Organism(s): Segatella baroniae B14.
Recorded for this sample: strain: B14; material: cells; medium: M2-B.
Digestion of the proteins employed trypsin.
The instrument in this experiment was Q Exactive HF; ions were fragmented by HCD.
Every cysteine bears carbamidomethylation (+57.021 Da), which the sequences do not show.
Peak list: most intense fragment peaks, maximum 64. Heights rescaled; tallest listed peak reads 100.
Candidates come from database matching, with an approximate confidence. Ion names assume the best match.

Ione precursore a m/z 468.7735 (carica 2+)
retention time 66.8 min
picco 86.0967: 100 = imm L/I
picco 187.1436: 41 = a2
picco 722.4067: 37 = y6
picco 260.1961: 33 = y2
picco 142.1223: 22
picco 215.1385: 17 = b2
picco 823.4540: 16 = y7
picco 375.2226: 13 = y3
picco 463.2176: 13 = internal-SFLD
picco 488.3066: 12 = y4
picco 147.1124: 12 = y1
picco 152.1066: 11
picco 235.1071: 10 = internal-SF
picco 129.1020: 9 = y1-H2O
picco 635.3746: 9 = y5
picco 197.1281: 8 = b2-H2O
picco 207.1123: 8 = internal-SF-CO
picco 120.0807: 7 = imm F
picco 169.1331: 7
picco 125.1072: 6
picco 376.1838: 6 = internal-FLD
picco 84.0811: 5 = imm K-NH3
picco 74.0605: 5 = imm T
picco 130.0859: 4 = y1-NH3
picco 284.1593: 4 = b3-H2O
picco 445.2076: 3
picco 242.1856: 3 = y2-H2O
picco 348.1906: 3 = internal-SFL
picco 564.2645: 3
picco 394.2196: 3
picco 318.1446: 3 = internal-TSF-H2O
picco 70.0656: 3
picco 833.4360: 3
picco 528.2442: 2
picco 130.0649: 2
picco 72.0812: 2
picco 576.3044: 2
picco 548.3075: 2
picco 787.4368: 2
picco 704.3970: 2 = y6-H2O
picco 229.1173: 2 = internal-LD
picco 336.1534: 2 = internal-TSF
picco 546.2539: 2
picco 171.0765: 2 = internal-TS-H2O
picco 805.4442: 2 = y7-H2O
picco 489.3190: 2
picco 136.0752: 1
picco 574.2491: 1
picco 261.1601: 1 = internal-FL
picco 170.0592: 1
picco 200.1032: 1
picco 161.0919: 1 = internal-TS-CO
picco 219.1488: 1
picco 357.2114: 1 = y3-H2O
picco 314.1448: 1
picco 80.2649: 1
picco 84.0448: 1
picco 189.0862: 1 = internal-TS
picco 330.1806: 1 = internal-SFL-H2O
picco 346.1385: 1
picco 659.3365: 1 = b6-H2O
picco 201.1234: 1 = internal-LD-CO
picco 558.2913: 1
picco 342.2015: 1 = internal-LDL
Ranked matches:
1. LTSFLDLK [0.99]
Modifications: none; Chemical formula: C44H73N9O13; Error: -0.4 ppm; Share of listed intensity explained: 81%; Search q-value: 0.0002; Organism: Segatella baroniae; Precursor neutral mass: 935.532 Da; Residues the ladder does not order: none